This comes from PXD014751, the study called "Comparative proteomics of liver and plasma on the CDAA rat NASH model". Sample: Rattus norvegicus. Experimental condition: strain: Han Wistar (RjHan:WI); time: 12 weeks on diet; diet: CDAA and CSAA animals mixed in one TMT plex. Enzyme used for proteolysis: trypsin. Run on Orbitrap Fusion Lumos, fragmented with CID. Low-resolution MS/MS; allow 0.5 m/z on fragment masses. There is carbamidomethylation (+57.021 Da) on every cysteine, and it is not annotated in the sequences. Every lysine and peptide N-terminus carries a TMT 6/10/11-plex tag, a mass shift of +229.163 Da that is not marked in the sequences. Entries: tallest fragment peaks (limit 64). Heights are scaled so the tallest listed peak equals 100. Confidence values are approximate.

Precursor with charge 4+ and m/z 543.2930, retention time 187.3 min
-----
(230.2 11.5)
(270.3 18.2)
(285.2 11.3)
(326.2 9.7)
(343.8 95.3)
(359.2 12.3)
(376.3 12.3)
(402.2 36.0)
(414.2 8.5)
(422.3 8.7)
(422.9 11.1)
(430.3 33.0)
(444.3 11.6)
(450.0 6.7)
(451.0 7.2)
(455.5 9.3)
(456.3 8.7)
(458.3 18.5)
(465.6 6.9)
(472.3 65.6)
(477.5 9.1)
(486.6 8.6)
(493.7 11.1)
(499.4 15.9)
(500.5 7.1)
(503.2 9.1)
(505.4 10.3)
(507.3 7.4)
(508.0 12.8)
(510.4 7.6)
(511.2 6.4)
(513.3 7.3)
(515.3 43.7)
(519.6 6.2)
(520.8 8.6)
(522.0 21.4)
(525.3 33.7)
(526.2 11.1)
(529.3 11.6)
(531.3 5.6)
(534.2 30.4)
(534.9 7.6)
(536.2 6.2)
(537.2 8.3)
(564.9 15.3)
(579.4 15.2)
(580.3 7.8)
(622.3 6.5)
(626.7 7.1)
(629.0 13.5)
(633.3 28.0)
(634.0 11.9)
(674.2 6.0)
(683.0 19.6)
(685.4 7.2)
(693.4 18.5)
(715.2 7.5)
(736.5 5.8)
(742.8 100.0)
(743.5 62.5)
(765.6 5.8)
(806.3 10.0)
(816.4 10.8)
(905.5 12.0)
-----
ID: TYQALVHDVLDFHLNR
Confidence: 0.99
Competing matches: none in contention
Mods: only the fixed ones
Formula: C96[13C]4H153N26[15N]O27
Theoretical neutral mass: 2169.1534 Da
Precursor mass error: -4.8 ppm
Intensity explained: 40%
Bond coverage: 11 of 15
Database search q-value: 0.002
Protein: Sec1 family domain-containing protein 1 (Scfd1, Q62991)
Taxon: Rattus norvegicus
Measured neutral mass: 2169.143 Da
Labelled peaks:
* 270.3 = y4++
* 343.8 = y5++
* 402.2 = y3
* 507.3 = y8++
* 522.0 = b7++
* 564.9 = y9++
* 579.4 = b8++
* 622.3 = b3
* 629.0 = b9++
* 633.3 = y10++
* 683.0 = y11++
* 685.4 = b10++
* 693.4 = b4
* 742.8 = b11++
* 806.3 = b5
* 816.4 = b12++
* 905.5 = b6